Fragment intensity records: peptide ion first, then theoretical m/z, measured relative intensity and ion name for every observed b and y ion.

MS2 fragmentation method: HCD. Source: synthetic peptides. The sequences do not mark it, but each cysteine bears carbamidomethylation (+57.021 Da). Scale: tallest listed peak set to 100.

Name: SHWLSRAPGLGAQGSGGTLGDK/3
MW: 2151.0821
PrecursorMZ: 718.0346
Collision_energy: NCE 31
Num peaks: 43
147.113 8 y1
225.098 78 b2
262.140 3 y2
319.161 12 y3
384.201 3 b6^2+
411.178 20 b3
419.720 3 b7^2+
432.245 3 y4
496.757 3 b9^2+
524.257 4 y12^2+
524.262 4 b4
533.293 2 y5
553.299 5 b10^2+
581.809 7 b11^2+
590.314 3 y6
611.294 2 b5
617.328 8 b12^2+
647.336 5 y7
657.836 5 y15^2+
681.357 7 b13^2+
709.868 3 b14^2+
734.368 5 y8
753.384 2 b15^2+
767.395 2 b6
771.405 3 y17^2+
791.389 21 y9
810.406 2 b17^2+
814.921 20 y18^2+
838.432 7 b7
860.929 3 b18^2+
871.463 40 y19^2+
919.448 7 y10
964.503 100 y20^2+
990.485 3 y11
992.506 3 b9
1003.496 2 b21^2+
1047.506 7 y12
1105.590 3 b10
1160.591 2 y13
1162.612 3 b11
1233.649 4 b12
1314.665 5 y15
1385.702 2 y16

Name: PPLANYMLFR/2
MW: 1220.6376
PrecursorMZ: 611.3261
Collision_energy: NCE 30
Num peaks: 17
175.119 12 y1
195.113 5 b2
308.197 8 b3
322.187 3 y2
379.234 7 b4
435.271 4 y3
514.273 3 y8^2+
562.800 100 y9^2+
566.312 12 y4
656.340 2 b6
729.375 15 y5
787.381 2 b7
843.418 30 y6
900.465 5 b8
914.455 73 y7
1027.539 46 y8
1124.592 71 y9

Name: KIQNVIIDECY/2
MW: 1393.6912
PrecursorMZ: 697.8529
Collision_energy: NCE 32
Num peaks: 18
182.081 39 y1
242.186 3 b2
292.182 2 b5^2+
342.112 100 y2
348.724 6 b6^2+
370.245 11 b3
405.266 1 b7^2+
462.779 1 b8^2+
471.154 4 y3
484.288 7 b4
583.356 51 b5
586.181 3 y4
696.440 65 b6
699.265 3 y5
809.524 36 b7
924.551 30 b8
1053.594 20 b9
1213.625 3 b10

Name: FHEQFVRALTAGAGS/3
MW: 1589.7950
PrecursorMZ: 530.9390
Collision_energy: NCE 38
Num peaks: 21
106.050 57 y1
163.071 40 y2
234.108 1 y3
285.135 100 b2
291.130 1 y4
414.177 24 b3
472.741 12 b7^2+
508.259 23 b8^2+
542.236 4 b4
564.801 13 b9^2+
576.299 1 y7
615.325 16 b10^2+
647.336 1 y8
650.844 4 b11^2+
679.354 14 b12^2+
689.304 3 b5
714.873 1 b13^2+
788.373 1 b6
902.505 1 y10
1128.595 2 b9
1357.701 3 b12

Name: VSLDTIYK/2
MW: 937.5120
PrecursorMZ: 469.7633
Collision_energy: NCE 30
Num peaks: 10
147.113 12 y1
187.108 32 b2
310.176 29 y2
376.713 1 y6^2+
420.229 1 y7^2+
423.260 6 y3
524.308 17 y4
639.335 32 y5
752.419 60 y6
839.451 100 y7

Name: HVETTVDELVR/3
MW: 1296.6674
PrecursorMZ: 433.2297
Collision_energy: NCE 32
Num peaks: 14
175.119 30 y1
237.135 33 b2
274.187 20 y2
316.174 1 y5^2+
366.177 11 b3
387.271 37 y3
467.225 9 b4
516.314 40 y4
568.273 24 b5
631.341 100 y5
667.341 3 b6
730.409 10 y6
782.368 4 b7
911.411 2 b8

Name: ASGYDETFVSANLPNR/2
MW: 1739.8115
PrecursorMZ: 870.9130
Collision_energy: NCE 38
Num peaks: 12
159.076 15 b2
175.119 36 y1
386.215 74 y3
499.299 15 y4
613.342 14 y5
684.379 30 y6
771.411 100 y7
870.479 100 y8
1017.548 64 y9
1118.595 55 y10
1247.638 38 y11
1362.665 35 y12

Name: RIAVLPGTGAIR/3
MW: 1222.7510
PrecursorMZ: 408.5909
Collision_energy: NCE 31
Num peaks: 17
171.118 1 b3^2+
175.119 11 y1
208.634 1 y4^2+
270.192 1 b2
288.203 3 y2
336.195 30 y7^2+
341.230 15 b3
359.240 4 y3
392.737 1 y8^2+
416.262 21 y4
440.298 100 b4
517.309 18 y5
553.382 62 b5
574.331 50 y6
671.383 45 y7
707.456 4 b7
784.468 1 y8

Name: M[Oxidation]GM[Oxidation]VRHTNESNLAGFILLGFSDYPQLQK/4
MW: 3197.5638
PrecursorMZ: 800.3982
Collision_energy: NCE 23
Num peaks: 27
147.113 25 y1
275.171 11 y2
388.255 8 y3
559.921 11 b15^3+
591.793 6 y10^2+
597.615 23 b16^3+
613.367 33 y5
635.310 16 b17^3+
673.005 7 b18^3+
692.012 14 b19^3+
701.814 6 b12^2+
737.332 16 b13^2+
765.843 44 b14^2+
776.430 11 y6
839.377 81 b15^2+
863.464 8 y15^2+
891.457 32 y7
895.919 100 b16^2+
952.461 60 b17^2+
978.489 36 y8
1009.003 7 b18^2+
1125.557 24 y9
1182.579 68 y10
1212.078 8 b22^2+
1295.663 9 y11
1296.658 7 y23^2+
1408.747 6 y12

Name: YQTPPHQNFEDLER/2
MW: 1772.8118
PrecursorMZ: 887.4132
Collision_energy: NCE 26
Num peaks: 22
175.119 3 y1
292.129 10 b2
393.177 5 b3
417.246 5 y3
532.273 1 y4
594.276 6 y9^2+
642.802 3 y10^2+
691.328 100 y11^2+
724.341 2 b6
741.852 30 y12^2+
808.384 2 y6
852.400 2 b7
922.427 3 y7
966.443 1 b8
1050.485 3 y8
1187.544 2 y9
1284.597 8 y10
1357.581 2 b11
1381.650 16 y11
1470.665 2 b12
1482.697 6 y12
1599.707 1 b13

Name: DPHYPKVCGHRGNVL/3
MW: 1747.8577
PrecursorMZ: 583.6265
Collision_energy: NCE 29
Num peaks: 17
132.102 33 y1
213.087 9 b2
231.170 4 y2
350.146 13 b3
456.727 10 y8^2+
506.261 7 y9^2+
570.309 9 y10^2+
618.835 81 y11^2+
700.367 100 y12^2+
738.357 6 b6
752.416 17 y7
759.855 13 b13^2+
768.896 31 y13^2+
809.389 8 b14^2+
912.447 12 y8
1011.515 7 y9
1236.663 4 y11

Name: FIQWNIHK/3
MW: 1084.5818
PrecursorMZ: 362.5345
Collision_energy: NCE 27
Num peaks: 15
147.113 37 y1
199.132 3 y3^2+
256.153 5 y4^2+
261.160 19 b2
284.172 80 y2
349.193 10 y5^2+
389.218 15 b3
397.256 36 y3
413.222 23 y6^2+
469.764 32 y7^2+
511.299 53 y4
575.298 1 b4
689.341 1 b5
697.378 100 y5
825.437 17 y6

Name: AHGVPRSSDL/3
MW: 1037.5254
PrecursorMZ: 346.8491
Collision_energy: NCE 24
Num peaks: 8
132.102 20 y1
209.103 36 b2
266.125 7 b3
309.677 4 b6^2+
353.193 3 b7^2+
365.193 8 b4
396.709 12 b8^2+
454.223 100 b9^2+